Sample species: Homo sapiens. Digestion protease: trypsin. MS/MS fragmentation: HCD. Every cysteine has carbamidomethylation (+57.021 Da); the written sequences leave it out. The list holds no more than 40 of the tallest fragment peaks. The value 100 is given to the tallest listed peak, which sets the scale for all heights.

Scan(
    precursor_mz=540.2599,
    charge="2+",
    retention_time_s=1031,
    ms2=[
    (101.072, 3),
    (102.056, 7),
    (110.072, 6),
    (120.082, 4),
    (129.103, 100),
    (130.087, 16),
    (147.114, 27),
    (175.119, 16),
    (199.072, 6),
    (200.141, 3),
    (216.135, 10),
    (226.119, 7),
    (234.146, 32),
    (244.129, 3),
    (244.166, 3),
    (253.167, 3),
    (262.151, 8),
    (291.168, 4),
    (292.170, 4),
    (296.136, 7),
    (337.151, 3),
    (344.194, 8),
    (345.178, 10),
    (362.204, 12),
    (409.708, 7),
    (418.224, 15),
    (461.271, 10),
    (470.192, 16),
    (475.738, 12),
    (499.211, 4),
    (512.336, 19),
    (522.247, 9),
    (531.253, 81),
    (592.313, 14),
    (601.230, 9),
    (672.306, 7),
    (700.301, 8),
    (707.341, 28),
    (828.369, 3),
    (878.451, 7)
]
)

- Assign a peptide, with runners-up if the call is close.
  EDKDMVQSK
Chance of being right: 99%

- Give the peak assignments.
  147.11: y1
234.15: y2
362.20: y3
461.27: y4
592.31: y5
707.34: y6
418.22: y7++
475.74: y8++
129.10: y1-H2O
130.09: y1-NH3
216.14: y2-H2O
344.19: y3-H2O
409.71: y7-NH3++
470.19: b4-H2O
601.23: b5-H2O
700.30: b6-H2O
828.37: b7-H2O
102.06: a1
345.18: a3
531.25: p-H2O++
244.13: internal DK
101.07: immonium Q